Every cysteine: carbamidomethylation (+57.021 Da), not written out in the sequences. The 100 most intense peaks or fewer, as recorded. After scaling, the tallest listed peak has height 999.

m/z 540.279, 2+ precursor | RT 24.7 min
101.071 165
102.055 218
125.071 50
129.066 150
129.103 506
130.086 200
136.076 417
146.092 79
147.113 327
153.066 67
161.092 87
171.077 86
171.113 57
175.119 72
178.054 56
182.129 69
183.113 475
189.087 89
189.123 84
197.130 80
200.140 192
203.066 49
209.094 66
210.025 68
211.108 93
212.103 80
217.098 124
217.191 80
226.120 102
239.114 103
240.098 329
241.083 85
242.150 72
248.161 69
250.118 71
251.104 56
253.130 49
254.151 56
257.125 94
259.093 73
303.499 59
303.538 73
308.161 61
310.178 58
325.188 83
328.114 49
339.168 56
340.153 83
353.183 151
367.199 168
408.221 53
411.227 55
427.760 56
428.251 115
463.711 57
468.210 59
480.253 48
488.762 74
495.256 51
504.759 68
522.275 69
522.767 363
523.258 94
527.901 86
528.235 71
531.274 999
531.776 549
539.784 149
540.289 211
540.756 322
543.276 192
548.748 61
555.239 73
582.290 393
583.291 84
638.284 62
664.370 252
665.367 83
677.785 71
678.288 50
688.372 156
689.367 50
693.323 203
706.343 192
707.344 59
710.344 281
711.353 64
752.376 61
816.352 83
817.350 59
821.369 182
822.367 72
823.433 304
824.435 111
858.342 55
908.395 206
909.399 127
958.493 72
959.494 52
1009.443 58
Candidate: QQLQSQGYK (confidence 99%)
Modifications: none; Molecular formula: C46H74N14O16; Explained intensity: 42%; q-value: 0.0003; Neutral mass: 1078.543 Da; Stretches of unproven order: none
Ion assignments:
531.274 prec-H2O²⁺
531.776 prec-H2O²⁺ M+1
129.103 y1-H2O
136.076 Y immonium
582.290 y5
240.098 b2-NH3
147.113 y1
823.433 y7
710.344 y6
693.323 y6-NH3
130.086 y1-NH3
367.199 y3
101.071 a1
353.183 b3-NH3
824.435 y7 M+1
239.114 b2-H2O
257.125 b2
583.291 y5 M+1
711.353 y6 M+1
752.376 b7-H2O
310.178 y2
495.256 y4
480.253 b4-H2O

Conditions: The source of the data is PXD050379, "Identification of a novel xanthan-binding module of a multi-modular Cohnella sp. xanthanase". Species of origin: Cohnella sp. The sample: strain: 56 VKM B-36720; genome: JAZDQE000000000; material: culture supernatant (secretome); extract: in-gel tryptic digest. Digestion of the proteins employed trypsin. Acquired on Q Exactive HF with HCD.